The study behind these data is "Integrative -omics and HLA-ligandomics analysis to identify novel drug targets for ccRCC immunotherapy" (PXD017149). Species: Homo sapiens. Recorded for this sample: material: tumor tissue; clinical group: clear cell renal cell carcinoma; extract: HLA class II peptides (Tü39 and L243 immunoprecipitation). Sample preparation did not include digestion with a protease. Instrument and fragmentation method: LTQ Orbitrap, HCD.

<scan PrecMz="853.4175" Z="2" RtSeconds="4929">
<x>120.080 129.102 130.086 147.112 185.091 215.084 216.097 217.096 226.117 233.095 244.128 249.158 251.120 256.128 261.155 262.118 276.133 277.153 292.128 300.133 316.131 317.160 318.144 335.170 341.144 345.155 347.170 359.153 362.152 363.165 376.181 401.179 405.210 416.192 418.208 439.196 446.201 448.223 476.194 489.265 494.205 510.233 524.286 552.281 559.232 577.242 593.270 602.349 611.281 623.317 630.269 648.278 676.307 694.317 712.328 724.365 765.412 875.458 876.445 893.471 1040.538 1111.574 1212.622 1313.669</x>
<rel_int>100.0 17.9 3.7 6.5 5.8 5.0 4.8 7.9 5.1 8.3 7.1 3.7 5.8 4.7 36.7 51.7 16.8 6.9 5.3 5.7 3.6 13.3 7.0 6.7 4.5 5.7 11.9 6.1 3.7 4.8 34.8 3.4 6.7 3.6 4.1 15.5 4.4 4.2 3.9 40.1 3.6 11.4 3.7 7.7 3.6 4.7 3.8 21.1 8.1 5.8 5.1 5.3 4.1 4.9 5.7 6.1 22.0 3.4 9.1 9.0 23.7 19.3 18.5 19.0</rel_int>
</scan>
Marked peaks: {"120.080": "F immonium", "129.102": "y1-18", "130.086": "y1-17", "147.112": "y1", "215.084": "int(MT-18)", "233.095": "int(MT)", "244.128": "y2-17", "249.158": "int(YI-28)", "261.155": "y2", "262.118": "b3", "276.133": "int(FQ)", "277.153": "int(YI)", "292.128": "int(QY)", "347.170": "int(AFQ)", "359.153": "y3-17", "376.181": "y3", "405.210": "int(QYI)", "439.196": "int(FQY)", "476.194": "b5-18", "489.265": "y4", "494.205": "b5", "510.233": "int(AFQY)", "552.281": "int(FQYI)", "577.242": "b6-18", "602.349": "y5", "648.278": "b7-18", "765.412": "y6", "875.458": "y7-18", "876.445": "y7-17", "893.471": "y7", "1040.538": "y8", "1111.574": "y9", "1212.622": "y10", "1313.669": "y11"}
Candidate: GGFMTTAFQYIIDNK
Assignment confidence: very high
Alternatives: none close
Chemical formula: C78H116N18O23S
Precursor mass error: +1.3 ppm
Matched intensity: 78%
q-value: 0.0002
Protein's organism: Homo sapiens
Precursor neutral mass: 1704.820 Da
Order not fixed by the main ion series: G1-F3